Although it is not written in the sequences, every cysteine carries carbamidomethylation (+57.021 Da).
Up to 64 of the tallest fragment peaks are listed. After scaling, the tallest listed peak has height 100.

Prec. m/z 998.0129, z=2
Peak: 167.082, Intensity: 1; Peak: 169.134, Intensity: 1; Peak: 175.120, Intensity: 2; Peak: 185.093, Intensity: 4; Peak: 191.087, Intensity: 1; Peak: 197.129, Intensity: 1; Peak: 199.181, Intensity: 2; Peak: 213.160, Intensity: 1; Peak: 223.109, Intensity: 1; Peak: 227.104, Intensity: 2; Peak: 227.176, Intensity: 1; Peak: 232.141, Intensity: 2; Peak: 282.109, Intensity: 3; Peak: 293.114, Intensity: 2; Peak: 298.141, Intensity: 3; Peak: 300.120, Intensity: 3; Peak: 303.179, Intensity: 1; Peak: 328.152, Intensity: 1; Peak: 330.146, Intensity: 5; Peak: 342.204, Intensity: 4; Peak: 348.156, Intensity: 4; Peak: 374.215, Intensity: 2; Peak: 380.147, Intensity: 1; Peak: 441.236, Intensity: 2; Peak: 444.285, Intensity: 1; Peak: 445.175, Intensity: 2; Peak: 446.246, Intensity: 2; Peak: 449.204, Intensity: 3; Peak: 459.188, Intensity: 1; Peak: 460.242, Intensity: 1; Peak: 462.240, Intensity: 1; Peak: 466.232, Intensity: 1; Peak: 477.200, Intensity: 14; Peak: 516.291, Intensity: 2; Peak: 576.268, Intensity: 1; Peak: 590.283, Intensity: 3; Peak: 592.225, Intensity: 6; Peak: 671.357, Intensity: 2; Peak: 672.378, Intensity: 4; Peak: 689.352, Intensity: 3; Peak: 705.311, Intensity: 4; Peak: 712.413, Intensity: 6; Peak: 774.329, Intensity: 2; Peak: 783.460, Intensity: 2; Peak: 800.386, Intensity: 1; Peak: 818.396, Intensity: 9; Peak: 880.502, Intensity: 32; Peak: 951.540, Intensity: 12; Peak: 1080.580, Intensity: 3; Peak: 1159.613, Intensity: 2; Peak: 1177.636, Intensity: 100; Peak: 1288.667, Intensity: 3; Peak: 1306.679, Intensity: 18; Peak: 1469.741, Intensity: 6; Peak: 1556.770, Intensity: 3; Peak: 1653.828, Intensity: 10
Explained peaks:
- y1 +R, 175.120
- y2 +G, 232.141
- y3 +A, 303.179
- y4 +A, 374.215
- y6 +AA, 516.291
- y8 +PV, 712.413
- y10 +PA, 880.502
- y11 +A, 951.540
- y12 +E, 1080.580
- y13 +P, 1177.636
- y14 +E, 1306.679
- y15 +Y, 1469.741
- y16 +S, 1556.770
- y17 +P, 1653.828
- b2 +LL, 227.176
- b3 +D, 342.204
- b6 +PSY, 689.352
- b7 +E, 818.396
- y14-H2O, 1288.667
- b7-H2O, 800.386
- a2, 199.181
- int. PS-H2O, 167.082
- int. PV-CO, 169.134
- int. PS, 185.093
- int. PV, 197.129
- int. EP, 227.104
- int. DPS-H2O, 282.109
- int. YE, 293.114
- int. PEA, 298.141
- int. DPS, 300.120
- int. PSY-H2O, 330.146
- int. PSY, 348.156
- int. SYE, 380.147
- int. PEAPA, 466.232
- int. PSYE, 477.200
Likeliest peptide: LLDPSYEPEAPAPVAAAAGR
ID confidence: confident
Modified residues: none
Monoisotopic mass: 1994.0109 Da
Explained intensity: 86%
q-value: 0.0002
Protein: Polyketide synthase PksJ (pksJ, A0ABY3Z081)
Taxon: Streptomyces rimosus
Order not shown by the fragments: P11-A12, P13-V14

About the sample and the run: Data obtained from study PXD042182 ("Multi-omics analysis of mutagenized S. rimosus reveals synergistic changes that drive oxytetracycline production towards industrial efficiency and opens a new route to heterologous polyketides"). Source species: Streptomyces rimosus subsp. rimosus. Recorded for this sample: material: cells. Protease used: trypsin. Instrument used: Q Exactive HF. Charge deconvolution was applied to those fragments whose charge was readable.